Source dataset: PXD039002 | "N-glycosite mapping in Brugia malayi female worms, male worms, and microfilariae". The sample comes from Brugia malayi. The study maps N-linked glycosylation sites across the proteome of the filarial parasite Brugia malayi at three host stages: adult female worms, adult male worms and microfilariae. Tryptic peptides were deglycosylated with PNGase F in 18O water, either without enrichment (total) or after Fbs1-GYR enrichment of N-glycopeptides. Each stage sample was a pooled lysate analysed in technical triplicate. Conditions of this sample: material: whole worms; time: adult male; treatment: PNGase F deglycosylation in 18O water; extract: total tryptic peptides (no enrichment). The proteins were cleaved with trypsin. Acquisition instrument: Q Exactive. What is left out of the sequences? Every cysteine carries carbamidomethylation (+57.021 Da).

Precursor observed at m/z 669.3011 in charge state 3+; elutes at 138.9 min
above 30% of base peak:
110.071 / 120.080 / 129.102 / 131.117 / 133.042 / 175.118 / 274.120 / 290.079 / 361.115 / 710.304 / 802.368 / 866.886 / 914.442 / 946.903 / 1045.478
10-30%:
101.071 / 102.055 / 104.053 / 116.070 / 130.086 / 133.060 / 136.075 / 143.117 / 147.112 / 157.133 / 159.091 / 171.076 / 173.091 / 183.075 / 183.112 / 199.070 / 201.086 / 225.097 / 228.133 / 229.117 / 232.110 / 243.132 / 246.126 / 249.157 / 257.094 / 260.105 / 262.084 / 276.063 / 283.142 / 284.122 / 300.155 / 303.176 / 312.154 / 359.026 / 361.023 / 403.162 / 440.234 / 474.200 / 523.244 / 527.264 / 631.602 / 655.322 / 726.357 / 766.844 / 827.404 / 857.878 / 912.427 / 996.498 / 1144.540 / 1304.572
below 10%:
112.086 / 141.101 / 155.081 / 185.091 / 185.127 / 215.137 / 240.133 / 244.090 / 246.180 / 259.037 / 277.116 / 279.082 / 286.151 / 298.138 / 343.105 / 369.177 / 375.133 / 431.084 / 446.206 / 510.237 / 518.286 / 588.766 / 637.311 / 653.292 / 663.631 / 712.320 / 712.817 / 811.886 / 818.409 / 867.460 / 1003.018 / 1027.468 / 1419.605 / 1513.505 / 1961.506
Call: ICEAIDCVMSTAQSHQR (prob. 0.99)
Modified residues: only the fixed ones
Matched intensity: 65%
Cleavages seen: 16 of 16
Neutral mass: 2004.881 Da
Residues whose order the peaks leave open: none
Identified fragments: 175.118: y1; 303.176: y2; 440.234: y3; 527.264: y4; 655.322: y5; 726.357: y6; 827.404: y7; 914.442: y8; 1045.478: y9; 523.244: y9^2; 1144.540: y10; 1304.572: y11; 1419.605: y12; 710.304: y12^2; 766.844: y13^2; 802.368: y14^2; 866.886: y15^2; 946.903: y16^2; 631.602: y16^3; 274.120: b2; 403.162: b3; 474.200: b4; 286.151: y2-NH3; 510.237: y4-NH3; 637.311: y5-H2O; 1027.468: y9-H2O; 857.878: y15-H2O^2; 246.126: a2; 446.206: a4; 663.631: parent-NH3^3; 155.081: internal-TA-H2O; 157.133: internal-AI-CO; 173.091: internal-TA; 183.075: internal-EA-H2O; 185.127: internal-AI; 201.086: internal-EA; 225.097: internal-SH; 229.117: internal-ID; 232.110: internal-CV-CO; 260.105: internal-CV; 262.084: internal-CE-CO; 276.063: internal-DC; 290.079: internal-CE; 300.155: internal-AID; 343.105: internal-CEA-H2O; 361.115: internal-CEA; 375.133: internal-DCV; 101.071: immonium Q; 102.055: immonium E; 104.053: immonium M; 110.071: immonium H; 112.086: immonium R-NH3; 133.042: immonium C(cam)